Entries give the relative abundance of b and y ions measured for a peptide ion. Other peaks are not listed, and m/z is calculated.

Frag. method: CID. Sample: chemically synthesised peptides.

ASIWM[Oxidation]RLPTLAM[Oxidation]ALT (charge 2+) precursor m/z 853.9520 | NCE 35
[
451.222 | 4 y4
458.240 | 1 b4
522.259 | 7 y5
605.275 | 1 b5
628.845 | 2 b11 2+
635.343 | 3 y6
702.362 | 24 b12 2+
718.375 | 8 y12 2+
736.391 | 5 y7
737.881 | 90 b13 2+
761.376 | 7 b6
774.917 | 1 y13 2+
794.423 | 100 b14 2+
833.444 | 39 y8
874.460 | 53 b7
946.528 | 5 y9
971.513 | 3 b8
1072.561 | 9 b9
1102.629 | 4 y10
1185.645 | 39 b10
1249.664 | 3 y11
1256.682 | 21 b11
1403.717 | 3 b12
1474.755 | 1 b13
]

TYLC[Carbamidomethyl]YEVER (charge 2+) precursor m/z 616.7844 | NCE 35
[
265.118 | 33 b2
266.640 | 5 y4 2+
304.162 | 6 y2
378.202 | 12 b3
403.230 | 9 y3
428.187 | 1 y6 2+
484.729 | 36 y7 2+
532.273 | 13 y4
538.233 | 11 b4
566.261 | 6 y8 2+
695.336 | 35 y5
701.296 | 4 b5
830.339 | 4 b6
855.367 | 67 y6
929.407 | 4 b7
968.451 | 100 y7
1058.450 | 3 b8
]

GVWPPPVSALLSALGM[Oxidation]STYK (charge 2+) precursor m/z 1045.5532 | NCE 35
[
440.229 | 2 b4
702.313 | 2 y6
815.397 | 2 y7
874.469 | 100 y17 2+
886.434 | 1 y8
967.508 | 21 y18 2+
973.466 | 3 y9
1004.556 | 2 b10
1086.550 | 1 y10
1117.641 | 1 b11
1270.671 | 1 y12
1388.794 | 1 b14
1650.877 | 4 y16
1747.930 | 3 y17
]

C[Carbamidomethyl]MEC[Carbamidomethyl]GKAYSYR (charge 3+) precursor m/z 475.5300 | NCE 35
[
175.119 | 3 y1
292.078 | 12 b2
294.642 | 3 y4 2+
330.161 | 3 y5 2+
338.182 | 3 y2
383.638 | 3 b6 2+
394.208 | 3 y6 2+
419.156 | 7 b7 2+
421.121 | 12 b3
422.719 | 24 y7 2+
425.214 | 29 y3
502.735 | 59 y8 2+
567.256 | 100 y9 2+
581.152 | 3 b4
588.278 | 27 y4
632.776 | 42 y10 2+
638.173 | 7 b5
659.315 | 27 y5
766.268 | 5 b6
837.305 | 2 b7
]

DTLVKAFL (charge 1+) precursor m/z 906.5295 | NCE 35
[
330.166 | 6 b3
429.234 | 17 b4
478.302 | 15 y4
557.329 | 7 b5
577.371 | 6 y5
628.366 | 53 b6
690.455 | 4 y6
775.435 | 100 b7
791.503 | 25 y7
]